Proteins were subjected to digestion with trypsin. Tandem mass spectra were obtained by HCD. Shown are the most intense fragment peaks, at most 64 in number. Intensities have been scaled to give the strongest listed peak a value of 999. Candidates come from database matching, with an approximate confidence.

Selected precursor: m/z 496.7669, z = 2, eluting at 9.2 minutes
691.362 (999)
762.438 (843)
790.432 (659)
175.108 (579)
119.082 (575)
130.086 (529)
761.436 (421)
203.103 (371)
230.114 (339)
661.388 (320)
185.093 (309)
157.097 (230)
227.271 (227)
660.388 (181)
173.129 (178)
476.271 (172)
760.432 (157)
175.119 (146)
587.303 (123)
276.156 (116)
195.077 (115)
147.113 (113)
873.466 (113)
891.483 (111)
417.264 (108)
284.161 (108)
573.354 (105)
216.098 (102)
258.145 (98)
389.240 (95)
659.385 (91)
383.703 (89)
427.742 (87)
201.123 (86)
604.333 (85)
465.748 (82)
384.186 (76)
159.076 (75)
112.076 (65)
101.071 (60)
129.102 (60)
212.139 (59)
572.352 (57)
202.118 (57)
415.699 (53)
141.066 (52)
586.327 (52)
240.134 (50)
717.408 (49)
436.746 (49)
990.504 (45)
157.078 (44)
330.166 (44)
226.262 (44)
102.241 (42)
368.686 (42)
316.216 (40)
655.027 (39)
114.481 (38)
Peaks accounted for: y1 147.113, y2 276.156, y3 389.240, y4 476.271, y5 604.333, y6 691.362, y7 790.432, y8 891.483, b2 203.103, y1-H2O 129.102, y1-NH3 130.086, y2-H2O 258.145, y5-NH3 587.303, y8-H2O 873.466, b2-H2O 185.093, b3-H2O 284.161, a2 175.108, internal TV-CO 173.129, internal TV 201.123, internal SQ 216.098, internal SLE 330.166, immonium Q 101.071
Putative IDs:
  TTVSQSLEK [confident]
Modified residues: none; Theoretical neutral mass: 991.5186 Da; Error: +0.7 ppm; Matched intensity: 50%; Bonds covered: 8 of 8; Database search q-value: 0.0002; Precursor neutral mass: 991.519 Da; Peptide ends: one end was not made by the enzyme